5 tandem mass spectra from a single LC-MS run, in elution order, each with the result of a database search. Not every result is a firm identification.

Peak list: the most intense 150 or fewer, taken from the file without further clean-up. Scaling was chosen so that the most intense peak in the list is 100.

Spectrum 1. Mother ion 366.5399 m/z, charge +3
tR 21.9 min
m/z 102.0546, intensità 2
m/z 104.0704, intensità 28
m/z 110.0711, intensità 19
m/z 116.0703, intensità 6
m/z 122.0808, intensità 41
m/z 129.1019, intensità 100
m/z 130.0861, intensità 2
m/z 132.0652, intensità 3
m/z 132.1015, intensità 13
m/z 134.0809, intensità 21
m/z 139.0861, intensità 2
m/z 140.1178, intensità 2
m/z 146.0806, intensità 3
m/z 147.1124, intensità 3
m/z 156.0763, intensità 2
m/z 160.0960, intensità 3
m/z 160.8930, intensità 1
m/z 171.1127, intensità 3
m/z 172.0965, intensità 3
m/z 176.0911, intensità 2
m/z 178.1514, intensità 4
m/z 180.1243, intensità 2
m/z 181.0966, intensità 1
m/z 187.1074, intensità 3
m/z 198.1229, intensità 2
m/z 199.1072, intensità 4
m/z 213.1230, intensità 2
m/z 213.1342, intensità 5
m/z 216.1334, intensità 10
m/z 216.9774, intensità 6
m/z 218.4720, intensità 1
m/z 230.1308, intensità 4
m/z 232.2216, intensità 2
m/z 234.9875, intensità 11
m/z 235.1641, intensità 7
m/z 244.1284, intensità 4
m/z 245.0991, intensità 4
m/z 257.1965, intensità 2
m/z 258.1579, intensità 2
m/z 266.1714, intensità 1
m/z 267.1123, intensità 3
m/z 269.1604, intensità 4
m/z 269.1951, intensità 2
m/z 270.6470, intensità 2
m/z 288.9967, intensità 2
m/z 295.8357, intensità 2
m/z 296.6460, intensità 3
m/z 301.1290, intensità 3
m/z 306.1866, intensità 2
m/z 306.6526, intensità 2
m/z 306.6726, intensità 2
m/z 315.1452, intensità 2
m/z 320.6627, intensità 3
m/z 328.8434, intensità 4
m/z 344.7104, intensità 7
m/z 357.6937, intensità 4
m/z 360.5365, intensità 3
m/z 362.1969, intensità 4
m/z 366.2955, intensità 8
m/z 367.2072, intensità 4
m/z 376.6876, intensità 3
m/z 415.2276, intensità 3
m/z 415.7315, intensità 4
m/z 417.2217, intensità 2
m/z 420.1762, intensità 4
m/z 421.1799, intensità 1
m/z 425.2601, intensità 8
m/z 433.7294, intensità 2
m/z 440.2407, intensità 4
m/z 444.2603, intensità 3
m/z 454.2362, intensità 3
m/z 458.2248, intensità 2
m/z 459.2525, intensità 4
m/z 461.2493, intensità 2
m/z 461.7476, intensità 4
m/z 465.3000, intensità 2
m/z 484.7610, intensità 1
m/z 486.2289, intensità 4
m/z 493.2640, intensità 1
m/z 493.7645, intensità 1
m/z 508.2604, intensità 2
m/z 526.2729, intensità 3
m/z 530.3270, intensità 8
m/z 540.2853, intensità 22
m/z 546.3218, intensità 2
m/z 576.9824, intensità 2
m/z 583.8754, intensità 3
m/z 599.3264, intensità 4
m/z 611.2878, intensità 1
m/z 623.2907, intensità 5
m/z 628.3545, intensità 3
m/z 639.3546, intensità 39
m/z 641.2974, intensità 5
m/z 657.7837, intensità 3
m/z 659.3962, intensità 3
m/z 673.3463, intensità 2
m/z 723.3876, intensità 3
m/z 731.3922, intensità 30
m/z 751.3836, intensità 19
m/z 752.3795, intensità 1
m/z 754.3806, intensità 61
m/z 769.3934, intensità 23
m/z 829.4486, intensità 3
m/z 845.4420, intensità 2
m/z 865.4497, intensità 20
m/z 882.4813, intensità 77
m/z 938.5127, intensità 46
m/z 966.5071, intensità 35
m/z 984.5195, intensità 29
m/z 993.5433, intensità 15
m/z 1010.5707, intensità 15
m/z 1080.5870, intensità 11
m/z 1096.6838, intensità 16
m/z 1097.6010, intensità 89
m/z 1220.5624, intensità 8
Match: SKKDVDRHL
P(correct): 0.98
Cleavages seen: 8 of 8
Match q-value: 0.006
Annotated peaks: y1 (132.1015), y2 (269.1604), y3 (425.2601), y3^2 (213.1342), y4 (540.2853), y4^2 (270.6470), y5 (639.3546), y6 (754.3806), y7 (882.4813), y8 (1010.5707), b2 (216.1334), b4 (459.2525), b4^2 (230.1308), b6 (673.3463), b7 (829.4486), b7^2 (415.2276), b8 (966.5071), y7-NH3 (865.4497), y8-NH3 (993.5433), b2-H2O (198.1229), b2-NH3 (199.1072), a8 (938.5127), parent-H2O^3 (360.5365), parent (1097.6010), internal KDVD (458.2248), internal DVDR (486.2289), internal VDRH (508.2604), immonium H (110.0711)

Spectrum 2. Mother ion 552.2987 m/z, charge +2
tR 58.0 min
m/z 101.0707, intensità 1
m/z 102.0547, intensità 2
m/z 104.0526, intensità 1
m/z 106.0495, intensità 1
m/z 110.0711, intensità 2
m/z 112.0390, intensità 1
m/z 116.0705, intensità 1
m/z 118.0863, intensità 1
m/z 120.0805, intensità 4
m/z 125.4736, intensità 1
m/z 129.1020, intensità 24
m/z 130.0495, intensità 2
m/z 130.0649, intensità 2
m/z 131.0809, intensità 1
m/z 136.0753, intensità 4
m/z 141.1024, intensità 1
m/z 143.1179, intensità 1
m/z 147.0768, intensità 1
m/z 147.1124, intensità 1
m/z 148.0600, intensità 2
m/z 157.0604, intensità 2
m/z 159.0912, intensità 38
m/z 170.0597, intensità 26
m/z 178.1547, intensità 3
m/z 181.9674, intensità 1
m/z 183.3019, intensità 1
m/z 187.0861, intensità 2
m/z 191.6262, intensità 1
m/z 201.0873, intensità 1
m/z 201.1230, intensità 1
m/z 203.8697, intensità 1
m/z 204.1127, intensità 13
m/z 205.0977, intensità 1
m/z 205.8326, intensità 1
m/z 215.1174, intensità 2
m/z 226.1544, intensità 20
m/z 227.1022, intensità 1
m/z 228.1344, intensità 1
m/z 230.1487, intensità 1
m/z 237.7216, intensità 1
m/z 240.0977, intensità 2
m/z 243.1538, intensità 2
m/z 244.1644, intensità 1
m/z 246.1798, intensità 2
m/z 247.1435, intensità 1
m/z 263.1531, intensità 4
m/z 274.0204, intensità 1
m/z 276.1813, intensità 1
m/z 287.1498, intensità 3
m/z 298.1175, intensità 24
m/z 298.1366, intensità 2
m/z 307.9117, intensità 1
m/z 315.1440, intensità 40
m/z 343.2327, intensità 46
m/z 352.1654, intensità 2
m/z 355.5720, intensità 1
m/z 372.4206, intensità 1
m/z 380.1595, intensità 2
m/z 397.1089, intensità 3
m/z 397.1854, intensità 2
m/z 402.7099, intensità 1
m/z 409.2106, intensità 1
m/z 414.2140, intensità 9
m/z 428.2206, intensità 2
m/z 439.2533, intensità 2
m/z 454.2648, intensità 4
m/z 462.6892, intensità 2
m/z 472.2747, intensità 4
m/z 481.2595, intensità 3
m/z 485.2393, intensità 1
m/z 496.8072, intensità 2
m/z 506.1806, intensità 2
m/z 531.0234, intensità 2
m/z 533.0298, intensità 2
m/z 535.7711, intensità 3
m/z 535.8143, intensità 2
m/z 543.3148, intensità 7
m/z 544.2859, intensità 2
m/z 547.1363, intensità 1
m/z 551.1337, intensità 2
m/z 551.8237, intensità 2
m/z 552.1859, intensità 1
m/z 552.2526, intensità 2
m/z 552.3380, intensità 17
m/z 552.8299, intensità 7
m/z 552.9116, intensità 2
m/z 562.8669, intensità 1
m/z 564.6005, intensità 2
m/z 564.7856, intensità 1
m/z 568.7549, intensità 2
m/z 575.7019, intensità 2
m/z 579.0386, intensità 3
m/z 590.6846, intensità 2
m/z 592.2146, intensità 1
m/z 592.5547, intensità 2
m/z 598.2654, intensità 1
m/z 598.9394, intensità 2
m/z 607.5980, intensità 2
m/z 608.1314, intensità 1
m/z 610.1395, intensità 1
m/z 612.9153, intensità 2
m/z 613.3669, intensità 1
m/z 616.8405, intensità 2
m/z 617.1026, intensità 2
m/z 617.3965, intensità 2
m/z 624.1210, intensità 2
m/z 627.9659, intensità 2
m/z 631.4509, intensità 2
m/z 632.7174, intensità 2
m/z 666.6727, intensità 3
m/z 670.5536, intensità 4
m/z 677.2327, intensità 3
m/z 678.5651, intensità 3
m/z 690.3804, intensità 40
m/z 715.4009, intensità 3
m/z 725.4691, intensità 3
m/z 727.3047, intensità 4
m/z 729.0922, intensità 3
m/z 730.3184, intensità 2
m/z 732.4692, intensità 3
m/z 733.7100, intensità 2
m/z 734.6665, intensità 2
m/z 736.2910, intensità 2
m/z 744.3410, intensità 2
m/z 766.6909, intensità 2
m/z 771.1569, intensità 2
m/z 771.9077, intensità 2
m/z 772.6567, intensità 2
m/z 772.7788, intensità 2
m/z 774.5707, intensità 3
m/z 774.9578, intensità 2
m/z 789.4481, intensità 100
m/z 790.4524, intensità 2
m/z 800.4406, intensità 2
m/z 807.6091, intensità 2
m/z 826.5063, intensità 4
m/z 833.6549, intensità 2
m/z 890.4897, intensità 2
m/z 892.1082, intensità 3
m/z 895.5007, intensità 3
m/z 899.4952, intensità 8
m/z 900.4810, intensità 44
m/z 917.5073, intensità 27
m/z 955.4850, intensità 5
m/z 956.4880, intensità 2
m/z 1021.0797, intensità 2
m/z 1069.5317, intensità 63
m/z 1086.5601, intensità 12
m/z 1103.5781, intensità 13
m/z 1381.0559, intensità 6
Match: WQVFAEPKV
P(correct): 0.98
Cleavages seen: 8 of 8
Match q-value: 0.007
Annotated peaks: y1 (118.0863), y2 (246.1798), y3 (343.2327), y4 (472.2747), y5 (543.3148), y6 (690.3804), y7 (789.4481), y8 (917.5073), b2 (315.1440), b3 (414.2140), y4-H2O (454.2648), y5-H2O^2 (263.1531), y8-H2O (899.4952), y8-NH3 (900.4810), b2-NH3 (298.1175), b3-NH3 (397.1854), b8-NH3^2 (485.2393), a2 (287.1498), parent (1103.5781), internal AE (201.0873), internal PK (226.1544), internal EP (227.1022), internal QV (228.1344), internal VF (247.1435), internal AEP (298.1366), immonium Q (101.0707), immonium E (102.0547), immonium F (120.0805), immonium W (159.0912), y7 isotope (790.4524)

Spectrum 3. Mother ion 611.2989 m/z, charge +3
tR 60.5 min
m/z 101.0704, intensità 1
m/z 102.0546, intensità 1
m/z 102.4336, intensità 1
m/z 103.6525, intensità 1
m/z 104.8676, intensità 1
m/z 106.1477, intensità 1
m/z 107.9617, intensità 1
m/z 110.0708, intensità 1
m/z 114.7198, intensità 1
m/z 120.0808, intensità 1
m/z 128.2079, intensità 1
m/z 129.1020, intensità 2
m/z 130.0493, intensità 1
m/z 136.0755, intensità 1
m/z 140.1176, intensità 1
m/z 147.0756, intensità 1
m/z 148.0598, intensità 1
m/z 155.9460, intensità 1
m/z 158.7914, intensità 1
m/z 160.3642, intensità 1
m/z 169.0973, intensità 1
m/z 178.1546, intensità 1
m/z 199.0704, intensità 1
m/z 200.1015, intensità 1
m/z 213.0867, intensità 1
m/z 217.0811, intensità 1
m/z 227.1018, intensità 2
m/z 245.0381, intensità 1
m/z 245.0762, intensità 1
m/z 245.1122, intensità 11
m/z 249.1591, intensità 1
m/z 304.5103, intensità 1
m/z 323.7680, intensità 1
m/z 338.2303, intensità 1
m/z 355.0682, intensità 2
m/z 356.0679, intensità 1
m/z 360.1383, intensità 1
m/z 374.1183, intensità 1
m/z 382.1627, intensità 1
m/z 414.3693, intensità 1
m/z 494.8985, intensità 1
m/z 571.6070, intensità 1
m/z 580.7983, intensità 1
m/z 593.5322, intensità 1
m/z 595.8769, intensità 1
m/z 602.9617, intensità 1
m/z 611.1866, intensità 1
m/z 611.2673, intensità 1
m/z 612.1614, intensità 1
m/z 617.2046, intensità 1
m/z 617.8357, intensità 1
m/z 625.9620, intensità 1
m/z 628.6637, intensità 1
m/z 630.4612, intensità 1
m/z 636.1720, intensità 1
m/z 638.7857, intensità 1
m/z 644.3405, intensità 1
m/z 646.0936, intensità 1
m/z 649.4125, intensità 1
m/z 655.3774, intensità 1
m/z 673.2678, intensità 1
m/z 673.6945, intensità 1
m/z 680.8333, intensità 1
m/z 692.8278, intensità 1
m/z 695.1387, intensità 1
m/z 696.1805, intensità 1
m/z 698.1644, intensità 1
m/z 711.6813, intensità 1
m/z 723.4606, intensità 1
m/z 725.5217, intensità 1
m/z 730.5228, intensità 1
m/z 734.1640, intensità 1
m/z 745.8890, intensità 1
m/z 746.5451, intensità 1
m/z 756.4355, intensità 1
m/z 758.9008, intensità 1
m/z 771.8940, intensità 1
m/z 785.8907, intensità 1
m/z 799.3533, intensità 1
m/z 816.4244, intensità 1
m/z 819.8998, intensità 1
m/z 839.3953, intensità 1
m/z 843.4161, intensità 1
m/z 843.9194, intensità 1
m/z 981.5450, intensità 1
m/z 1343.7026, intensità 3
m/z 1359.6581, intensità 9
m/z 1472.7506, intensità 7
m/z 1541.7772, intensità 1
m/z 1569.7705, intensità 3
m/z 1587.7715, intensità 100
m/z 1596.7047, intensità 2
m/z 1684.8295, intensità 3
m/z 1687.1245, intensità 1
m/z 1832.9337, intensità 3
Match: no reliable match

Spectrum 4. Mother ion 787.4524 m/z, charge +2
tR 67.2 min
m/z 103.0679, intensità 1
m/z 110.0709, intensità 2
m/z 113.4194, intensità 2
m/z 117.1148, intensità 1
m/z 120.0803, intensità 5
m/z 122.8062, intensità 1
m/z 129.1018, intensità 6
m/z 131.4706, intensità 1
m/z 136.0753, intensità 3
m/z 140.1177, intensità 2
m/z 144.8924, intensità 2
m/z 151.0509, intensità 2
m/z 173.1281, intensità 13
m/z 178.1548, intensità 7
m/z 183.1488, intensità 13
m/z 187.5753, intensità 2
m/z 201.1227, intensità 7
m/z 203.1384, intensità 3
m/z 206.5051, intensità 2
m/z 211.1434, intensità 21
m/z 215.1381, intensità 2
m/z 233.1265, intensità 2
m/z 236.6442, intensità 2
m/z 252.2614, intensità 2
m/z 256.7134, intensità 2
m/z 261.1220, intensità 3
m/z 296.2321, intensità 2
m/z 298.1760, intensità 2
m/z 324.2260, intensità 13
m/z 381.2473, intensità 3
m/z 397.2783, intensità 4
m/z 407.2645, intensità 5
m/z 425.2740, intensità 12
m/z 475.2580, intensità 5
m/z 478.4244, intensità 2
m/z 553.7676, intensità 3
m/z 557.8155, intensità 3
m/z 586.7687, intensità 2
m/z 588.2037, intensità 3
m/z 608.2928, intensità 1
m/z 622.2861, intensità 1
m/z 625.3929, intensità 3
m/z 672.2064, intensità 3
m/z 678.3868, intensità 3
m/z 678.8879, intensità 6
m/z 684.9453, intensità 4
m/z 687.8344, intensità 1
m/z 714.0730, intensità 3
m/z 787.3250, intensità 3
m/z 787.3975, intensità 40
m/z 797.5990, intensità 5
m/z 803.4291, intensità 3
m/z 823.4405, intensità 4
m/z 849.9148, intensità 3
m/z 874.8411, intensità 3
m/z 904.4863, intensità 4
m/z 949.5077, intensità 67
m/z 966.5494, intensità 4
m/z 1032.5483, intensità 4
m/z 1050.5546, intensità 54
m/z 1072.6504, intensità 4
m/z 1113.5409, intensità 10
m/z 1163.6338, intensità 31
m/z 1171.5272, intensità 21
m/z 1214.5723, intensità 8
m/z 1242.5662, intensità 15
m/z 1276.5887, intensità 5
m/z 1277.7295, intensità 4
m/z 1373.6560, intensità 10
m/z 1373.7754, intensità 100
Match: no confident match

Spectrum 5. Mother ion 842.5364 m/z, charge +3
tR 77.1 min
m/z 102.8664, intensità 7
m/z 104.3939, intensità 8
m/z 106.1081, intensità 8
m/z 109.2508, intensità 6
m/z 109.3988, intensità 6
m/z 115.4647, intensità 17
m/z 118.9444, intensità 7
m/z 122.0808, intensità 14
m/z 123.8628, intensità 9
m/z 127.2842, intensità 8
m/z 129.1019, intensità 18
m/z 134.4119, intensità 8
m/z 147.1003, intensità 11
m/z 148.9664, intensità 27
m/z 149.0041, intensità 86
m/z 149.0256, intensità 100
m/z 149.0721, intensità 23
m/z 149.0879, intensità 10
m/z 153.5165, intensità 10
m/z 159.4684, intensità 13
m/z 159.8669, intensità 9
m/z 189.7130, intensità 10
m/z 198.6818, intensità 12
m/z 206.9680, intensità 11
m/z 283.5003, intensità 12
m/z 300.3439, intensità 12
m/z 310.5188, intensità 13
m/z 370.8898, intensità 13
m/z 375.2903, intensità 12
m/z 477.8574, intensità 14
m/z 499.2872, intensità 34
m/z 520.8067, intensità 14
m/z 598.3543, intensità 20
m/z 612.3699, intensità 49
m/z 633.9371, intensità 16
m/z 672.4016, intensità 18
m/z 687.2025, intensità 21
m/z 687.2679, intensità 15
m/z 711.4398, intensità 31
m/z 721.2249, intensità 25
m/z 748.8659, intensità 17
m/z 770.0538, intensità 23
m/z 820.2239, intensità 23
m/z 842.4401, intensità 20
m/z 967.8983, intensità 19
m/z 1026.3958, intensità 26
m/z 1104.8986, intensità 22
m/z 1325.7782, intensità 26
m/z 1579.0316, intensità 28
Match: no peptide assigned

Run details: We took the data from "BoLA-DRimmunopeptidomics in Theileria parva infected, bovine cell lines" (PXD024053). Sampled organism(s): Bos taurus. Sample preparation did not include digestion with a protease.